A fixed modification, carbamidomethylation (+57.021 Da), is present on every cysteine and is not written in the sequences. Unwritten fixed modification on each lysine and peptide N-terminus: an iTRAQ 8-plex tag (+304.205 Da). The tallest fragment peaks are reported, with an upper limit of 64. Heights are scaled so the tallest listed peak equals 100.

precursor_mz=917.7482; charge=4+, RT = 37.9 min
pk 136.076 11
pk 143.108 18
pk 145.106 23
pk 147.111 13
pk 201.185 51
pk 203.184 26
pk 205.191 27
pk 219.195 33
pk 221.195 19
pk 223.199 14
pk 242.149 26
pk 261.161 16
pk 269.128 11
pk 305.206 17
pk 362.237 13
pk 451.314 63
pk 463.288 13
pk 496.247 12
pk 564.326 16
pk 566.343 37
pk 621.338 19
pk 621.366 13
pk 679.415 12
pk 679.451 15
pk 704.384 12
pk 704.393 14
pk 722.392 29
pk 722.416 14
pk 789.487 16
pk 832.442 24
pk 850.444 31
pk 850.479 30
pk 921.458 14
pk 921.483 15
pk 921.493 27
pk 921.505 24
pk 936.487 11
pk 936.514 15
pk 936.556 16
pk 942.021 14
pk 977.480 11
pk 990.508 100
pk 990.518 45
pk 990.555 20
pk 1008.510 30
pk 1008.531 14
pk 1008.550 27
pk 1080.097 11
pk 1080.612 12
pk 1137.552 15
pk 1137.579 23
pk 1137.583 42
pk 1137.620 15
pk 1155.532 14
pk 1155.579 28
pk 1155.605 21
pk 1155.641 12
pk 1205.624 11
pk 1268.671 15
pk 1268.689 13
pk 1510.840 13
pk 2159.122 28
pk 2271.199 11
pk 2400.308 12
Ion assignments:
ion	m/z
y1	451.314
b8-18	990.518
b9-18	1137.583
y2	566.343
b6	850.444
b5	722.392
y13	2159.122
b7	921.493
b6-18	832.442
b9	1155.605
b3	564.326
y4-18	789.487
y5	936.514
b10	1268.671
y11^2	942.021
b8	1008.531
b1	362.237
b2	463.288
b5-18	704.384
y15	2400.308
y13^2	1080.097
Suggested sequence: GTTGTQASFLQLFEGDDQKVEQLDK - confident, 99%
Monoisotopic mass: 3666.9509 Da
Cleavages seen: 14 of 24
Source protein: Adenylosuccinate lyase (ADSL, A0ABI8ADP7)
Organism: Felis catus
Residues the ladder does not order: G4-T5, Q11-L12, F13-E14, G15-V20, E21-L23

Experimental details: Sample organism: Felis catus. Recorded for this sample: time: 7 days post-infection. Digestion of the proteins employed trypsin. Tandem mass spectra were obtained on TripleTOF 5600.